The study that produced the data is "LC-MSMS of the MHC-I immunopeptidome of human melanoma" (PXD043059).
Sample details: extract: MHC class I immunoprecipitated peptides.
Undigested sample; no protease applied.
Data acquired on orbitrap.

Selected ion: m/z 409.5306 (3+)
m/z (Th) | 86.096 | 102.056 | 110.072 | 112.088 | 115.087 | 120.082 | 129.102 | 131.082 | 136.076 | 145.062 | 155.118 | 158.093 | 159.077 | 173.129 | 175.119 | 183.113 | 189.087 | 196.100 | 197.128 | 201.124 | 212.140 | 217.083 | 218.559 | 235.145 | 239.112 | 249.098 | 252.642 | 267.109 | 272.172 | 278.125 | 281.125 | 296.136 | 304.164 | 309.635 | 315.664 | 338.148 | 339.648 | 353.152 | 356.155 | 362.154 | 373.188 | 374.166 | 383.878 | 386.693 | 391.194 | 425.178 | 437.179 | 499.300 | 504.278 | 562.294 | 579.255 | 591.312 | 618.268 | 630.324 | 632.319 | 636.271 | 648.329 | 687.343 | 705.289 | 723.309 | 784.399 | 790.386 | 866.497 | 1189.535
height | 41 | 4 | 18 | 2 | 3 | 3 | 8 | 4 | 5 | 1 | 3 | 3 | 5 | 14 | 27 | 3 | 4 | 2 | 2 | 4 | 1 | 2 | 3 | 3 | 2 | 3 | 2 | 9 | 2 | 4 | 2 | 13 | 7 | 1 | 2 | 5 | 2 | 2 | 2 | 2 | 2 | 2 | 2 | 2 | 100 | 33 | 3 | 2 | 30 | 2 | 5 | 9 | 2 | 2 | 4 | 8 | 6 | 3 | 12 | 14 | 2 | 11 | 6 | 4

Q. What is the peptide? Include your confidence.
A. SAHEPGGSLSER
Assignment confidence: 99%

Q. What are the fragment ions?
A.
m/z 86.096: L/I immonium
m/z 102.056: E immonium
m/z 110.072: H immonium
m/z 112.088: R-NH3 immonium
m/z 131.082: a2
m/z 145.062: int GS
m/z 158.093: y1-NH3
m/z 159.077: b2
m/z 173.129: int SL-CO
m/z 175.119: y1
m/z 183.113: int SL-H2O
m/z 189.087: int SE-CO
m/z 196.100: y3^2
m/z 201.124: int SL
m/z 217.083: int SE
m/z 239.112: int HE-CO
m/z 249.098: int HE-H2O
m/z 252.642: y4^2
m/z 267.109: int HE
m/z 278.125: b3-H2O
m/z 281.125: b6-H2O^2
m/z 296.136: b3
m/z 304.164: y2
m/z 309.635: b7-H2O^2
m/z 315.664: y6-H2O^2
m/z 338.148: int AHE
m/z 353.152: b8-H2O^2
m/z 362.154: b8^2
m/z 373.188: y3-H2O
m/z 374.166: y3-NH3
m/z 391.194: y3
m/z 425.178: b4
m/z 504.278: y4
m/z 579.255: b6
m/z 591.312: y5
m/z 618.268: b7-H2O
m/z 630.324: y6-H2O
m/z 636.271: b7
m/z 648.329: y6
m/z 687.343: y7-H2O
m/z 705.289: b8-H2O
m/z 723.309: b8
m/z 784.399: y8-H2O